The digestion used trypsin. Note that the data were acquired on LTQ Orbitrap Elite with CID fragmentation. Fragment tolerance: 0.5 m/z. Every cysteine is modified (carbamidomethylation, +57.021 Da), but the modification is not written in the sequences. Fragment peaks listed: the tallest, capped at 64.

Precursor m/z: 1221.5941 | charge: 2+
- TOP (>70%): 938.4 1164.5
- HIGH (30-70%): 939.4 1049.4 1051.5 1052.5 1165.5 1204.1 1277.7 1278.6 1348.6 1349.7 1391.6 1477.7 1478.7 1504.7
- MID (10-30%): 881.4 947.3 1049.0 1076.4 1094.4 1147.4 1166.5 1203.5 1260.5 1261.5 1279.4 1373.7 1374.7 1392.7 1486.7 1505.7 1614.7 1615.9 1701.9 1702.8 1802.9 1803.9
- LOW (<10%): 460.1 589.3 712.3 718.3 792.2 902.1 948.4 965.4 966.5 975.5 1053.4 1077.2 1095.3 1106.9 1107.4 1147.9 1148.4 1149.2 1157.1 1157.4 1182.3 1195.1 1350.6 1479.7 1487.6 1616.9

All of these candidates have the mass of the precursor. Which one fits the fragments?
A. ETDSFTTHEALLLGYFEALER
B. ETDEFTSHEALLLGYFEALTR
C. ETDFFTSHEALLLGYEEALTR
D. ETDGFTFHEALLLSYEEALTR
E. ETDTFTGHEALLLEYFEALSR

C
Matches (b and y ions) = 4 for A, 12 for B, 23 for C, 9 for D and 3 for E.

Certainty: 99%
Labelled peaks: 460.1 y4, 589.3 y5, 718.3 y6, 881.4 y7, 938.4 y8, 1051.5 y9, 1164.5 y10, 1277.7 y11, 1348.6 y12, 1477.7 y13, 1614.7 y14, 1701.9 y15, 1802.9 y16, 902.1 y16++, 975.5 y17++, 1049.4 y18++, 1106.9 y19++, 1157.1 y20++, 965.4 b8, 1094.4 b9, 1278.6 b11, 1391.6 b12, 1504.7 b13, 947.3 b8-H2O, 1076.4 b9-H2O, 1147.4 b10-H2O, 1260.5 b11-H2O, 1486.7 b13-H2O, 939.4 y8 isotope, 966.5 b8 isotope, 1052.5 y9 isotope, 1077.2 b9-H2O isotope, 1095.3 b9 isotope, 1261.5 b11-H2O isotope, 1279.4 b11 isotope, 1349.7 y12 isotope, 1392.7 b12 isotope, 1478.7 y13 isotope, 1487.6 b13-H2O isotope, 1505.7 b13 isotope, 1615.9 y14 isotope, 1702.8 y15 isotope, 1803.9 y16 isotope